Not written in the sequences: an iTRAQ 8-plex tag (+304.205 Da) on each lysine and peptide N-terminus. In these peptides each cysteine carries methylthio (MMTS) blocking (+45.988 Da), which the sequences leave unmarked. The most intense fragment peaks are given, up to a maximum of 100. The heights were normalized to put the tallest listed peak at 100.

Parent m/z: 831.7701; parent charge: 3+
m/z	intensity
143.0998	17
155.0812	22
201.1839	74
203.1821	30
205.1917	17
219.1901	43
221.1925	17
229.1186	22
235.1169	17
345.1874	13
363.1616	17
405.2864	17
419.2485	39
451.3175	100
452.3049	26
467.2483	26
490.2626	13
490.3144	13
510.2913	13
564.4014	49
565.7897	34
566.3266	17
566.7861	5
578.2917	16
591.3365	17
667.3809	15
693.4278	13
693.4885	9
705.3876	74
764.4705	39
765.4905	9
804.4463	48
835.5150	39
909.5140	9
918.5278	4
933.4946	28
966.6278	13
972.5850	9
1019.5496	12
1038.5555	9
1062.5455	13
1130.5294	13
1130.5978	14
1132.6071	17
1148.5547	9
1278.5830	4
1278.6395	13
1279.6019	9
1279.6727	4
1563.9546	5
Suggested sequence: NATNVEQAFMTM[+15.9949]AAEIK
Assignment confidence: 45%
Close rivals: NATNVEQAFM[+15.9949]TMAAEIK, 40%; NATNVEQSFMTMAAEIK, 10%
Precursor neutral mass: 2492.288 Da
Labelled peaks, taking the likeliest candidate: 229.12 int VE; 419.25 b1+; 451.32 y1+; 564.40 y2+; 591.34 b3+; 705.39 b4+; 764.47 y4+; 804.45 b5+; 835.52 y5+; 933.49 b6+; 1132.61 b8+; 1279.67 b9+

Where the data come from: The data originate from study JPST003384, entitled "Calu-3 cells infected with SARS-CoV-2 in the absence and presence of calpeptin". The sample was sourced from Homo sapiens. Experimental condition: strain: Calu-3; material: cells. The protein sample was treated with trypsin for digestion. MS/MS acquired on TripleTOF 5600.